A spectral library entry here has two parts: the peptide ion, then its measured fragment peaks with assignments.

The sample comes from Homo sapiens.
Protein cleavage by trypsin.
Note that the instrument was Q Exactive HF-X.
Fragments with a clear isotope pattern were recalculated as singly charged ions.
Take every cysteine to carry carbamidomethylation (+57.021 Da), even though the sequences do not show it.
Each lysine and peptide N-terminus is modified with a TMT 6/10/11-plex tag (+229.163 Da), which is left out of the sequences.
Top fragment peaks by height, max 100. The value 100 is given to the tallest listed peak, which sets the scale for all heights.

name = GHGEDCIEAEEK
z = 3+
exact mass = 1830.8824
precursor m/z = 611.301
101.071  2 | 102.055  8 [Imm-E] |
110.072  7 [Imm-H] | 112.087  2 |
116.017  2 | 133.043  15 [Imm-C(cam)] |
133.061  2 | 136.076  2 |
155.082  3 | 155.126  3 |
156.123  3 | 158.093  1 |
158.130  2 | 158.136  3 |
159.077  1 [int(GE-CO)] | 169.098  1 |
172.072  1 | 173.093  4 [int(EA-CO)] |
173.150  4 | 175.119  8 |
175.157  1 | 176.160  3 |
183.077  2 [int(EA-H2O)] | 186.154  2 |
187.072  2 [int(GE)] | 188.160  3 |
198.632  2 | 201.087  3 [int(EA)] |
212.630  7 [b2^2] | 213.088  2 |
227.103  2 | 227.143  2 |
230.171  51 [whole tag] | 241.083  3 |
241.140  5 [b3^2] | 243.135  2 [int(IE)] |
246.128  5 | 248.181  2 |
266.693  4 | 273.214  2 |
287.193  4 [b1] | 301.209  1 |
304.163  1 | 324.207  1 |
376.277  34 [y1] | 386.262  2 |
396.257  5 [a2] | 424.252  11 [b2] |
443.191  17 [b6^2] | 447.315  2 |
473.330  9 | 481.274  6 [b3] |
485.737  2 | 487.309  5 [y2-H2O] |
505.320  26 [y2] | 575.374  1 |
579.817  1 | 582.322  12 |
584.327  2 | 587.337  1 |
590.394  2 | 616.353  6 [y3-H2O] |
634.363  19 [y3] | 703.435  1 |
705.401  26 [y4] | 707.332  6 [b5-H2O] |
725.343  100 [b5] | 742.370  17 |
794.365  54 | 816.431  9 [y5-H2O] |
834.443  18 [y5] | 838.504  3 |
839.368  5 | 857.380  49 [a6] |
861.446  2 | 867.366  3 [b6-H2O] |
885.374  6 [b6] | 886.377  32 |
907.449  4 | 952.454  3 |
971.468  4 | 988.735  2 |
998.462  3 [b7] | 1016.732  2 |
1030.670  1 | 1065.575  1 |
1128.503  4 | 1222.702  6 |
1426.892  2 | 1576.992  3 |
1677.008  9 | 1733.112  6 |
1815.177  1 | 1833.128  15 |
2033.372  2 | 2128.357  7 |
2133.384  4 | 2186.474  11 |
2285.488  8 | 2287.496  20
Probability correct: 0.99